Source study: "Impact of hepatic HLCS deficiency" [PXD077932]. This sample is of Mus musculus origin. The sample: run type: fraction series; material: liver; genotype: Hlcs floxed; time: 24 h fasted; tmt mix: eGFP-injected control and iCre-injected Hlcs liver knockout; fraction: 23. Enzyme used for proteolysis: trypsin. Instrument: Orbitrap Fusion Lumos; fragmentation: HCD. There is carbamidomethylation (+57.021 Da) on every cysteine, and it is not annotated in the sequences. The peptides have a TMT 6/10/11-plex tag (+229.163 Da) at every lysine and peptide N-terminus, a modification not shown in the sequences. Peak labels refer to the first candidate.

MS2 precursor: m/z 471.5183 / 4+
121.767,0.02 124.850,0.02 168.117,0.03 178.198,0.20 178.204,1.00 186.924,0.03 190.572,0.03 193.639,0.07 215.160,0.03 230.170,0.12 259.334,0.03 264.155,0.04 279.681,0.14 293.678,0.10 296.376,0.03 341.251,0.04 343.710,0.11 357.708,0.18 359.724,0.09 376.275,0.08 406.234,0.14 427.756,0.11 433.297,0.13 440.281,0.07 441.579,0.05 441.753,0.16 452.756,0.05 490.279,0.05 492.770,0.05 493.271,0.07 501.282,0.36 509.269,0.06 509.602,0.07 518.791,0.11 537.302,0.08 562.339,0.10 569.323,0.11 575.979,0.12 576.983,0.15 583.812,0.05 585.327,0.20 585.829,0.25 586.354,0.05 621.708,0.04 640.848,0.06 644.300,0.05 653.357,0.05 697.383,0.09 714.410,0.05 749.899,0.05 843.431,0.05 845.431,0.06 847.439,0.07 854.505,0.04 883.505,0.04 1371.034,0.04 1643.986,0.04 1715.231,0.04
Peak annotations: 376.28 is y(1) +K | 433.30 is y(2) +G | 562.34 is y(3) +E | 359.72 is y(4)^2 +R | 452.76 is y(6)^2 +GE | 501.28 is y(7)^2 +P | 585.33 is y(9)^2 +PA | 193.64 is b(1)^2 +R | 586.35 is b(3) +AE | 293.68 is b(3)^2 | 714.41 is b(4) +Q | 357.71 is b(4)^2 | 406.23 is b(5)^2 +P | 441.75 is b(6)^2 +A | 490.28 is b(7)^2 +P | 518.79 is b(8)^2 +G | 492.77 is y(7)-17^2 | 640.85 is y(10)-17^2 | 440.28 is b(2)-17 | 569.32 is b(3)-17 | 697.38 is b(4)-17 | 230.17 is whole tag | 585.83 is y(9)^2+i
Candidates:
#1 RAEQPAPGEREGK (99%)
PTMs: only the fixed ones; Formula: C74[13C]8H137N23[15N]2O25; Matched intensity: 46%; Taxon: Mus musculus; Observed mass: 1882.044 Da; Stretches of unproven order: A2-E3